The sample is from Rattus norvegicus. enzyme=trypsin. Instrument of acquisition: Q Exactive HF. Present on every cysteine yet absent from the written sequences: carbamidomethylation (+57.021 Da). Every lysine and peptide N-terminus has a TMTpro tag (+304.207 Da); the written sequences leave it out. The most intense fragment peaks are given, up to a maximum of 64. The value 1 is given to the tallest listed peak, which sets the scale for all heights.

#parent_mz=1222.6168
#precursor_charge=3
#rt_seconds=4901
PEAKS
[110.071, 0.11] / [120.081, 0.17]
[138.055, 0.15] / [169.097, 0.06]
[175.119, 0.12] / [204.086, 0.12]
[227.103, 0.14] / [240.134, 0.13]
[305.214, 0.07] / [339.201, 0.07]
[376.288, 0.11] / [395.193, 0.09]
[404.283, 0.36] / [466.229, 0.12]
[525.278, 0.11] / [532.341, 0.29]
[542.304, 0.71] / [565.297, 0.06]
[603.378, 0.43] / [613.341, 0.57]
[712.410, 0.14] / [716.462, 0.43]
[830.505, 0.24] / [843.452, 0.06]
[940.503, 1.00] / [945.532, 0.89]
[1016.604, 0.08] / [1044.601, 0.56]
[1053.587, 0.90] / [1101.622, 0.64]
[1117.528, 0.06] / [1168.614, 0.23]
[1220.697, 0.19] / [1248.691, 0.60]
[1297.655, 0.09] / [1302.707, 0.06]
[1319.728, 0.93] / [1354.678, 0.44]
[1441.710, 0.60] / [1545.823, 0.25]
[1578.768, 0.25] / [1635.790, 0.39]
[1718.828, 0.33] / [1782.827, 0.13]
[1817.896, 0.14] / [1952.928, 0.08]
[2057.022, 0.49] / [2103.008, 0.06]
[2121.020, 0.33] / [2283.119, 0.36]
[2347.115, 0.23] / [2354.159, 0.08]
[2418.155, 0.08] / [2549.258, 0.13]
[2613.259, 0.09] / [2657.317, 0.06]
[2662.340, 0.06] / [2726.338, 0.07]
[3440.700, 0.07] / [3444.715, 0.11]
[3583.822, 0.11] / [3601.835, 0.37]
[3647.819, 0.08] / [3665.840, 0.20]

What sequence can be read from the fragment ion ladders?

Given a precursor m/z of 1222.6168 and a charge of 3+, the neutral mass equals 3664.829 Da.

y series, C-terminal residue first, counted from water plus a proton (19.018):
y1 175.119: +156.101 = R
y ion 542.304: +367.185 = an unread stretch
y ion 613.341: +71.037 = A
y ion 712.410: +99.069 = V
y ion 843.452: +131.042 = M
y ion 940.503: +97.051 = P
y ion 1053.587: +113.084 = L/I
y ion 1168.614: +115.027 = D
y ion 1297.655: +129.041 = E
y ion 1354.678: +57.023 = G
y ion 1441.710: +87.032 = S
y ion 1578.768: +137.058 = H
y ion 1635.790: +57.022 = G
y ion 1782.827: +147.037 = M(+15.99)
y ion 1952.928: +170.101 = possibly A + V, or G + L/I (order not shown)
y ion 2121.020: +168.092 = possibly A + P (order not shown)
y ion 2347.115: +226.095 = possibly E + P (order not shown)
y ion 2418.155: +71.040 = A
From the last y ion to the intact peptide (MH+): 1247.68 = an unread stretch

b series (read from the N-terminus; start 1.007, a proton):
b1 404.283: +403.276 = V with the terminal +304.21
b2 532.341: +128.058 = Q
b3 603.378: +71.037 = A
b4 716.462: +113.084 = L/I
b5 830.505: +114.043 = N
b6 945.532: +115.027 = D
b7 1044.601: +99.069 = V
b8 1101.622: +57.021 = G
b9 1248.691: +147.069 = F
b10 1319.728: +71.037 = A
b12 1545.823: +226.095 = possibly E + P (order not shown)
b ion 2613.259: +1067.436 = an unread stretch
b ion 2726.338: +113.079 = L/I

Together the steps give VQALNDVGFA{226.095}{168.092}{170.101}M(ox)GHSGEDLPMVA{367.185}R, with each open stretch written as its mass. L = Leu or Ile.

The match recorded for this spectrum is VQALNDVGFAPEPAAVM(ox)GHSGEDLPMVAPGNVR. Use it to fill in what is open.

226.095: PE, 226.095 by calculation
168.092: PA, 168.090 by calculation
170.101: AV, 170.106 by calculation
367.185: PGNV, 367.186 by calculation
The peptide's calculated mass is 3664.830 Da.

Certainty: 0.99
Annotation:
mz,ion
110.07,H immonium
120.08,F immonium
169.10,int(AP)
175.12,y1
227.10,int(PE)
240.13,int(PAA)
305.21,intact tag
339.20,int(PAAV)
376.29,a1
395.19,int(APEP)
404.28,b1
466.23,int(PEPAA)
525.28,y5-NH3
532.34,b2
542.30,y5
565.30,int(PEPAAV)
603.38,b3
613.34,y6
712.41,y7
716.46,b4
830.51,b5
843.45,y8
940.50,y9
945.53,b6
1016.60,a7
1044.60,b7
1053.59,y10
1101.62,b8
1168.61,y11
1220.70,a9
1248.69,b9
1297.66,y12
1302.71,b10-NH3
1319.73,b10
1354.68,y13
1441.71,y14
1545.82,b12
1578.77,y15
1635.79,y16
1718.83,y17-CH4SO
1782.83,y17
1817.90,y18-CH4SO
1952.93,y19
2057.02,y21-CH4SO
2103.01,y21-H2O
2121.02,y21
2283.12,y23-CH4SO
2347.12,y23
2354.16,y24-CH4SO
2418.16,y24
2549.26,b23-CH4SO
2613.26,b23
2657.32,y27-CH4SO
2662.34,b24-CH4SO
2726.34,b24
3665.84,precursor